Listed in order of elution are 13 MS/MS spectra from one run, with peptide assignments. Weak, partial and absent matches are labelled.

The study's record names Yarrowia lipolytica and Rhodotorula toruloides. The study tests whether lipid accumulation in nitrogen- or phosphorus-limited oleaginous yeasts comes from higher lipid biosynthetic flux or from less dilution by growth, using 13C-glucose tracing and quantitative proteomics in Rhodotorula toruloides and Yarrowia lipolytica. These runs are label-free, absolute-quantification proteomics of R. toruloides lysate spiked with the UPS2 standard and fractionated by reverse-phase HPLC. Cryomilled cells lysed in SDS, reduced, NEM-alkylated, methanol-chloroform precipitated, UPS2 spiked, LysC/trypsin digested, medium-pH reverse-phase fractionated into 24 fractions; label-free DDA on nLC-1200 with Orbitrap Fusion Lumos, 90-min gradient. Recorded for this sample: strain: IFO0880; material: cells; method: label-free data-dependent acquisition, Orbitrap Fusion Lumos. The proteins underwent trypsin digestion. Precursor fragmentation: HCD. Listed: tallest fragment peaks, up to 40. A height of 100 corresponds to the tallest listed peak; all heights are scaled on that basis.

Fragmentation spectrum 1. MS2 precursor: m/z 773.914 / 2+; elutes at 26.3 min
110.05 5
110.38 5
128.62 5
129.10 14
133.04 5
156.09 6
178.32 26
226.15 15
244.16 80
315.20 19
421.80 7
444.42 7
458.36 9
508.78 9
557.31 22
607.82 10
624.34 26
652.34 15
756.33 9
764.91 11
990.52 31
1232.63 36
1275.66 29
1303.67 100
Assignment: LGETRPPPPASEAPK (90%)
Modified residues: none | Calculated monoisotopic mass: 1545.8151 Da | Share of listed intensity explained: 83% | Bonds covered: 5 of 14 | Observed mass: 1545.813 Da | Order not shown by the fragments: L1-E3, T4-R5, P6-A10, S11-E12, P14-K15
Interpreted peaks: y2+ 244.16, y3+ 315.20, y10+ 990.52, y12++ 624.34, b5+ 557.31, b10++ 508.78, b12+ 1232.63, b13+ 1303.67, b13++ 652.34, y1-H2O+ 129.10, y2-H2O+ 226.15, b12-H2O++ 607.82, a13+ 1275.66, precursor-H2O++ 764.91

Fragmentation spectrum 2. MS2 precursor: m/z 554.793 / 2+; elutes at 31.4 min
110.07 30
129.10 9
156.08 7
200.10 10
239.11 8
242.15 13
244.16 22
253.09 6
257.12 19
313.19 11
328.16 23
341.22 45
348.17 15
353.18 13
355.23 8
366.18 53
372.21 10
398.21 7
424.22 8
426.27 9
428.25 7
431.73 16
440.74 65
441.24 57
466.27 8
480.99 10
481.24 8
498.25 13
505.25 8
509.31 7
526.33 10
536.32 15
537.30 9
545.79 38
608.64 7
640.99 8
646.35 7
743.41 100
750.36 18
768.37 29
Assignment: LDHPFASPPK (99%)
Modified residues: none | Calculated monoisotopic mass: 1107.5713 Da | Share of listed intensity explained: 65% | Bonds covered: 7 of 9 | Observed mass: 1107.571 Da | Order not shown by the fragments: F5-A6, P9-K10
Interpreted peaks: y2+ 244.16, y3+ 341.22, y4+ 428.25, y6+ 646.35, y7+ 743.41, y7++ 372.21, y8++ 440.74, y9++ 498.25, b3+ 366.18, b7+ 768.37, y1-H2O+ 129.10, y8-H2O++ 431.73, b3-H2O+ 348.17, b7-H2O+ 750.36, precursor-H2O++ 545.79, int(DH) 253.09, int(ASPP) 353.18, imm(H) 110.07

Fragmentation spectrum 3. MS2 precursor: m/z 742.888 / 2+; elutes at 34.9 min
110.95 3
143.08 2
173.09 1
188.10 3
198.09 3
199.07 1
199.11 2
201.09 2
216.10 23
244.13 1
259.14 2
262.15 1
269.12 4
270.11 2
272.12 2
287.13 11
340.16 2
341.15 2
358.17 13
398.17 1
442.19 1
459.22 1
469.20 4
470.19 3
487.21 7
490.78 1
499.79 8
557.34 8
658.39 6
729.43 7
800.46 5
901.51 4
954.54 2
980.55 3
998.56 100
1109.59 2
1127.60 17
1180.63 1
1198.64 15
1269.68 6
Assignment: NTAAEPTAATPVVSR (99%)
Modified residues: none | Calculated monoisotopic mass: 1483.7631 Da | Share of listed intensity explained: 97% | Bonds covered: 10 of 14 | Observed mass: 1483.761 Da | Order not shown by the fragments: N1-T2, P11-V13, S14-R15
Interpreted peaks: y2+ 262.15, y5+ 557.34, y6+ 658.39, y7+ 729.43, y8+ 800.46, y9+ 901.51, y10+ 998.56, y10++ 499.79, y11+ 1127.60, y12+ 1198.64, y13+ 1269.68, b2+ 216.10, b3+ 287.13, b4+ 358.17, b5+ 487.21, y10-H2O+ 980.55, y10-H2O++ 490.78, y11-H2O+ 1109.59, y12-H2O+ 1180.63, b2-H2O+ 198.09, b2-NH3+ 199.07, b3-H2O+ 269.12, b3-NH3+ 270.11, b4-H2O+ 340.16, b4-NH3+ 341.15, b5-H2O+ 469.20, b5-NH3+ 470.19, a2+ 188.10, a3+ 259.14, a5+ 459.22, int(AA) 143.08, int(TA) 173.09, int(PT) 199.11, int(AE) 201.09, int(TAA) 244.13, int(AAE) 272.12

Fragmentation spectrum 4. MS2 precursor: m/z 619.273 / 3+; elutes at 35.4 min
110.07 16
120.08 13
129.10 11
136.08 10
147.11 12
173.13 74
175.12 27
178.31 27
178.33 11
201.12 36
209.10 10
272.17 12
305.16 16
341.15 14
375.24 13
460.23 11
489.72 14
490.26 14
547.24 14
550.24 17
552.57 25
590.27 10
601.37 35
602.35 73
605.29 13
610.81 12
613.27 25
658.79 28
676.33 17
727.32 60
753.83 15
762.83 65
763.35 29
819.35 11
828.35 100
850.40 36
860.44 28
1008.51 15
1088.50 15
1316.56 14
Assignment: SLMAHC[+125.0477]THSSADDLSR (99%)
Modified residues: N-ethylmaleimide on C6 | Calculated monoisotopic mass: 1854.7989 Da | Share of listed intensity explained: 64% | Bonds covered: 13 of 15 | Observed mass: 1854.797 Da | Order not shown by the fragments: T7-H8, L14-S15
Interpreted peaks: y1+ 175.12, y3+ 375.24, y4+ 490.26, y5+ 605.29, y6+ 676.33, y8+ 850.40, y10+ 1088.50, y11+ 1316.56, y11++ 658.79, y12++ 727.32, y13++ 762.83, y14++ 828.35, y14+++ 552.57, y15+++ 590.27, b2+ 201.12, b9++ 547.24, y13-H2O++ 753.83, y14-H2O++ 819.35, a2+ 173.13, precursor-H2O+++ 613.27, int(AH) 209.10, imm(H) 110.07

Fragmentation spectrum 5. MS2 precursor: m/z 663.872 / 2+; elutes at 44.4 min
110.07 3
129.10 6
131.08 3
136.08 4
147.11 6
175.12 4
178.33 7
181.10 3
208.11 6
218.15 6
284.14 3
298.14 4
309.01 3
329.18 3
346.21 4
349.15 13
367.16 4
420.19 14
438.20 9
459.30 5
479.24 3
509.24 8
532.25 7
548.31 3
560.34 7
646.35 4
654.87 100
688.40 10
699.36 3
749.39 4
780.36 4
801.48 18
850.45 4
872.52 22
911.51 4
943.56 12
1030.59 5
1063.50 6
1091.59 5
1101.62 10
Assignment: QPASAALQTLQAK (99%)
Modified residues: none | Calculated monoisotopic mass: 1325.7303 Da | Share of listed intensity explained: 73% | Bonds covered: 11 of 12 | Observed mass: 1325.729 Da | Order not shown by the fragments: Q1-P2
Interpreted peaks: y1+ 147.11, y2+ 218.15, y3+ 346.21, y4+ 459.30, y5+ 560.34, y6+ 688.40, y7+ 801.48, y8+ 872.52, y9+ 943.56, y10+ 1030.59, y11+ 1101.62, y1-H2O+ 129.10, y3-NH3+ 329.18, b2-H2O+ 208.11, b4-NH3+ 367.16, b5-NH3+ 438.20, b6-NH3+ 509.24, b8-H2O+ 749.39, b9-H2O+ 850.45, b11-H2O+ 1091.59, precursor-H2O++ 654.87

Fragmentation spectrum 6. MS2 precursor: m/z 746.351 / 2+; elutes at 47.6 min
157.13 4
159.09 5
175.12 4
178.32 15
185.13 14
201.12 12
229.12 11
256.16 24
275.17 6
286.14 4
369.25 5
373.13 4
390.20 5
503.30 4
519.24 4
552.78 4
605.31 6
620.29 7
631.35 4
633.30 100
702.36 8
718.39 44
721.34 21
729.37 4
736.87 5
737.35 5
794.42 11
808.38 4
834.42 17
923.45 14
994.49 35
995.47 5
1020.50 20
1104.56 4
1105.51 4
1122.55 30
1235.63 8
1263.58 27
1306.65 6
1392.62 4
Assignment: VEGGEWLTTEDGAK (99%)
Modified residues: none | Calculated monoisotopic mass: 1490.6889 Da | Share of listed intensity explained: 29% | Bonds covered: 10 of 13 | Observed mass: 1490.687 Da | Order not shown by the fragments: G4-E5, G12-K14
Interpreted peaks: y3+ 275.17, y4+ 390.20, y5+ 519.24, y6+ 620.29, y7+ 721.34, y8+ 834.42, y9+ 1020.50, y12+ 1263.58, y13+ 1392.62, b2+ 229.12, b3+ 286.14, a2+ 201.12, precursor-H2O++ 737.35, int(EGGE) 373.13, imm(W) 159.09

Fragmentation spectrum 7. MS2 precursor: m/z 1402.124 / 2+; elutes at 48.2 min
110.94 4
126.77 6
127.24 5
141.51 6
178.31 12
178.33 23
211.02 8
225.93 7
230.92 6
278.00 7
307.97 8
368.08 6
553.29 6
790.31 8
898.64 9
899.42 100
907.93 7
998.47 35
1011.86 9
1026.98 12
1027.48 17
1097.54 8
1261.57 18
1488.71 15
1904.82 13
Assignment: GASEDQYGPPPSEGGIAYQPPSDAQER (60%) / something else (40%)
Observed mass: 2802.233 Da
Interpreted peaks: y8+ 899.42, y9+ 1027.48, y11+ 1261.57, y14+ 1488.71, y19++ 998.47, y20++ 1026.98, b19+ 1904.82

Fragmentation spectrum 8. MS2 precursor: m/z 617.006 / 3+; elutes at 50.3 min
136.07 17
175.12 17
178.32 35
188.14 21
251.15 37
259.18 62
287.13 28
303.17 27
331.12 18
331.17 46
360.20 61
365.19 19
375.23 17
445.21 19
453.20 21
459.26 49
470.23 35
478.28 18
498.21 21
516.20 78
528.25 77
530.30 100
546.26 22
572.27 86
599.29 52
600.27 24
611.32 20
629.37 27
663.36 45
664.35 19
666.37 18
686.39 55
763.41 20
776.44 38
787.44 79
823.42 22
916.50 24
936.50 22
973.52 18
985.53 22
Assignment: LHNIAGGLASGATGVAVGAGR (65%) / LHNLAGGLASGATGVAVGAGR (35%)
Leucine and isoleucine cannot be told apart here.
Observed mass: 1847.996 Da
Interpreted peaks for the first candidate: y1+ 175.12, y3+ 303.17, y4+ 360.20, y5+ 459.26, y6+ 530.30, y7+ 629.37, y8+ 686.39, y9+ 787.44, b2+ 251.15, b3+ 365.19, b4+ 478.28, b7+ 663.36, b8+ 776.44, b10-H2O+ 916.50, b11-H2O+ 973.52, precursor-NH3+++ 611.32, int(ASGA) 287.13

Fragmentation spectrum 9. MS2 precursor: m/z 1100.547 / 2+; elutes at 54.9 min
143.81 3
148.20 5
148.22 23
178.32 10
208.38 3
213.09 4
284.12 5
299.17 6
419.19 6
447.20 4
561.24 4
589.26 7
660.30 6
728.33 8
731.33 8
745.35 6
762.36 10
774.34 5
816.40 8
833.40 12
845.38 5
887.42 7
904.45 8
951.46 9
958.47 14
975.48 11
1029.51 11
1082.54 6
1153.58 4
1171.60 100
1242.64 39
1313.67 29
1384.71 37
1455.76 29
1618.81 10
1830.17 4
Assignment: LANPDAYAAAAPVAAAGGAAEETK (90%)
Modified residues: none | Calculated monoisotopic mass: 2199.0808 Da | Share of listed intensity explained: 80% | Bonds covered: 11 of 23 | Observed mass: 2199.079 Da | Order not shown by the fragments: L1-N3, P4-A6, P12-V13, G17-K24
Interpreted peaks: y8+ 762.36, y9+ 833.40, y10+ 904.45, y11+ 975.48, y13+ 1171.60, y14+ 1242.64, y15+ 1313.67, y16+ 1384.71, y17+ 1455.76, y18+ 1618.81, y21++ 951.46, b3+ 299.17, b7+ 745.35, b8+ 816.40, b9+ 887.42, b10+ 958.47, b11+ 1029.51, y13-H2O+ 1153.58, b7-NH3+ 728.33, int(PD) 213.09, int(PDA) 284.12, int(PDAYAA) 589.26

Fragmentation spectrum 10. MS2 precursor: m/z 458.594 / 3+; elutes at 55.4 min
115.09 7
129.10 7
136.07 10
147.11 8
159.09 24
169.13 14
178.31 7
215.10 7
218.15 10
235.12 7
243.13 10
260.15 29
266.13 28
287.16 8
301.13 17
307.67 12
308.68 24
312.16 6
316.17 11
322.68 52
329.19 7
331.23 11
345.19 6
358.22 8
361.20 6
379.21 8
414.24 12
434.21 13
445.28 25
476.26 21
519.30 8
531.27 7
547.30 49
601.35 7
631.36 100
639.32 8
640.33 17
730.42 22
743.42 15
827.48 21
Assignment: APHQLPVWNLAK (99%)
Modified residues: none | Calculated monoisotopic mass: 1372.7616 Da | Share of listed intensity explained: 66% | Bonds covered: 8 of 11 | Observed mass: 1372.760 Da | Order not shown by the fragments: A1-Q4
Interpreted peaks: y1+ 147.11, y2+ 218.15, y3+ 331.23, y4+ 445.28, y5+ 631.36, y6+ 730.42, y7+ 827.48, y7++ 414.24, b4+ 434.21, b5+ 547.30, b6++ 322.68, b7+ 743.42, y1-H2O+ 129.10, y5-NH3++ 307.67, a5+ 519.30, int(PH) 235.12, int(WN) 301.13, int(HQL) 379.21, int(PHQL) 476.26, imm(W) 159.09

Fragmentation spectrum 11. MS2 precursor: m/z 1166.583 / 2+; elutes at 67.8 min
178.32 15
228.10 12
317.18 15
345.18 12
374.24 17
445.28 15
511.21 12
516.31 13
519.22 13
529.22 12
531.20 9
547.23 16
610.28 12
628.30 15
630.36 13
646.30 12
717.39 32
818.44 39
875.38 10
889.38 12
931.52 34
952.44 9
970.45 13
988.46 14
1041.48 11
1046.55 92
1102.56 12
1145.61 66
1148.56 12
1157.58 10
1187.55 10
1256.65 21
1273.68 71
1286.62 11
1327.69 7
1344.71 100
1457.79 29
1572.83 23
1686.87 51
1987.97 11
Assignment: STGVSDVNDLAQVDLTSNAANLK (99%)
Modified residues: none | Calculated monoisotopic mass: 2331.1554 Da | Share of listed intensity explained: 88% | Bonds covered: 16 of 22 | Observed mass: 2331.151 Da | Order not shown by the fragments: S1-V4, S5-D6, N21-K23
Interpreted peaks: y3+ 374.24, y4+ 445.28, y5+ 516.31, y6+ 630.36, y7+ 717.39, y8+ 818.44, y9+ 931.52, y10+ 1046.55, y11+ 1145.61, y12+ 1273.68, y13+ 1344.71, y14+ 1457.79, y15+ 1572.83, y16+ 1686.87, y19+ 1987.97, b4+ 345.18, b6+ 547.23, b7+ 646.30, b9+ 875.38, b10+ 988.46, b12+ 1187.55, b13+ 1286.62, y12-NH3+ 1256.65, y13-NH3+ 1327.69, b3-H2O+ 228.10, b6-H2O+ 529.22, b7-H2O+ 628.30, b10-H2O+ 970.45, b11-H2O+ 1041.48, a4+ 317.18, precursor-H2O++ 1157.58

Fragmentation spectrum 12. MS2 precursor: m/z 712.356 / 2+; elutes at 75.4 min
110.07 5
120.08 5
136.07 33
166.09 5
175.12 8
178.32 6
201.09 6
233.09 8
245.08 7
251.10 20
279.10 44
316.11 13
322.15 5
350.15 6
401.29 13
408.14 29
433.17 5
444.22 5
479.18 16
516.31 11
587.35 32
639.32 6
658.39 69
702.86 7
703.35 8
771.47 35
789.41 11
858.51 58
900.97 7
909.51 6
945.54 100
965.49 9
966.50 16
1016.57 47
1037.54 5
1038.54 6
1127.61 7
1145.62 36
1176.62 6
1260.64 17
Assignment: YDEASSLAADLLR (99%)
Modified residues: none | Calculated monoisotopic mass: 1422.6991 Da | Share of listed intensity explained: 82% | Bonds covered: 11 of 12 | Observed mass: 1422.697 Da | Order not shown by the fragments: none
Interpreted peaks: y1+ 175.12, y3+ 401.29, y4+ 516.31, y5+ 587.35, y6+ 658.39, y7+ 771.47, y8+ 858.51, y9+ 945.54, y10+ 1016.57, y11+ 1145.62, y12+ 1260.64, b2+ 279.10, b3+ 408.14, b4+ 479.18, y11-H2O+ 1127.61, a2+ 251.10, precursor-H2O++ 703.35, int(EA) 201.09, int(DE) 245.08, int(DEA) 316.11, imm(Y) 136.07

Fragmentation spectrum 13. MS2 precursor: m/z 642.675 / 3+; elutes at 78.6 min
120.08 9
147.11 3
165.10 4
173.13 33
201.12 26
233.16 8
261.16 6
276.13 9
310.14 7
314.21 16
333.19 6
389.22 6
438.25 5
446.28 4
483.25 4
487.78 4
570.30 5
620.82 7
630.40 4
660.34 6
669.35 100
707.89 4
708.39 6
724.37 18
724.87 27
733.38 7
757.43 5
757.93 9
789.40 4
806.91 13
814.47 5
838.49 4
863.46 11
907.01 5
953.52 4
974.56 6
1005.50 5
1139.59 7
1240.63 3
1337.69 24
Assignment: SLLFQPTGEDAHALLWK (99%)
Modified residues: none | Calculated monoisotopic mass: 1925.0047 Da | Share of listed intensity explained: 84% | Bonds covered: 12 of 16 | Observed mass: 1925.003 Da | Order not shown by the fragments: S1-L2, G8-E9, A11-H12, A13-L14
Interpreted peaks: y1+ 147.11, y2+ 333.19, y3+ 446.28, y5+ 630.40, y7+ 838.49, y8+ 953.52, y10+ 1139.59, y10++ 570.30, y11+ 1240.63, y11++ 620.82, y12+ 1337.69, y12++ 669.35, y13++ 733.38, y14++ 806.91, y15++ 863.46, b2+ 201.12, b3+ 314.21, y12-H2O++ 660.34, y13-H2O++ 724.37, y13-NH3++ 724.87, a2+ 173.13, int(LF-CO) 233.16, int(LF) 261.16, int(FQ) 276.13, int(LFQ) 389.22, imm(F) 120.08